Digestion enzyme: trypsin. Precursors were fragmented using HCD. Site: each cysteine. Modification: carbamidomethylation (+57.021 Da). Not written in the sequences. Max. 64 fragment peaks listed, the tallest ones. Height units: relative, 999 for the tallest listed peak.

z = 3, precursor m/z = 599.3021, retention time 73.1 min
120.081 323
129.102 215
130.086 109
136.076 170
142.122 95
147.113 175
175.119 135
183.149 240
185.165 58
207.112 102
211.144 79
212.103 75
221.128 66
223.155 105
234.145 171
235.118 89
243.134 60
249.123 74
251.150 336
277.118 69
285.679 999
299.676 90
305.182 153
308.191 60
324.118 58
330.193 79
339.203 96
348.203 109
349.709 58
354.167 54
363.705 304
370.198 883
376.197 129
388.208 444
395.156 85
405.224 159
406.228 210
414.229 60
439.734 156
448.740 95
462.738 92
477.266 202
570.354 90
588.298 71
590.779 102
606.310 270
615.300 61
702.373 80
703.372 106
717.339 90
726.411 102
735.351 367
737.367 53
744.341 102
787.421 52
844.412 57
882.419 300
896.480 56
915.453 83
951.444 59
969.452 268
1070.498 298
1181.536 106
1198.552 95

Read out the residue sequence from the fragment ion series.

Charge 3+ and m/z 599.3021 put the neutral mass of the precursor at 1794.884 Da.

The y series is read from the C-terminus and starts from water plus a proton (19.018):
y1 147.113: +128.095 = K
y2 234.145: +87.032 = S
y3 305.182: +71.037 = A
y4 406.228: +101.046 = T
y5 477.266: +71.038 = A
y6 606.310: +129.044 = E
y7 735.351: +129.041 = possibly E
y8 882.419: +147.068 = F
y9 969.452: +87.033 = S
y10 1070.498: +101.046 = T
y11 1198.552: +128.054 = Q
Last y -> MH+ (whole peptide): 597.34 = a gap (residues unknown)

Beginning at a proton (1.007), read the b ions from the N-terminus:
b2 251.150: +250.143 = a gap consistent with H + L/I
b3 388.208: +137.058 = H

b 388.208 plus y 1198.552 differs from the neutral mass plus two protons by 210.14 = a gap consistent with L/I + P

What the steps support is (250.143 Da)H(210.14 Da)QTSF(129.041 Da)EATASK; they leave the rest open.

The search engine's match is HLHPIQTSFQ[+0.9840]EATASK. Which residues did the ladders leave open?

HL accounts for the 250.143 gap (calc. 250.143).
PI accounts for the 210.14 gap (calc. 210.137).
Q[+0.9840] accounts for the 129.041 gap (calc. 129.043).
The whole peptide comes to 1794.890 Da, against 1794.884 measured.

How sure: 0.99
Ion assignments:
120.081 → F immonium
129.102 → y(1)-18
130.086 → y(1)-17
147.113 → y(1)
183.149 → internal-PI-28
211.144 → internal-PI
223.155 → a(2)
234.145 → y(2)
235.118 → internal-HP
243.134 → b(4)(2+)
249.123 → internal-FQ[+0.9840]-28
251.150 → b(2)
277.118 → internal-FQ[+0.9840]
299.676 → b(5)(2+)
305.182 → y(3)
339.203 → internal-PIQ
348.203 → internal-LHP
363.705 → b(6)(2+)
370.198 → b(3)-18
388.208 → b(3)
405.224 → b(7)-18(2+)
406.228 → y(4)
414.229 → b(7)(2+)
448.740 → b(8)-18(2+)
477.266 → y(5)
588.298 → y(6)-18
590.779 → y(11)-18(2+)
606.310 → y(6)
717.339 → y(7)-18
735.351 → y(7)
882.419 → y(8)
896.480 → b(8)-18
951.444 → y(9)-18
969.452 → y(9)
1070.498 → y(10)
1181.536 → y(11)-17
1198.552 → y(11)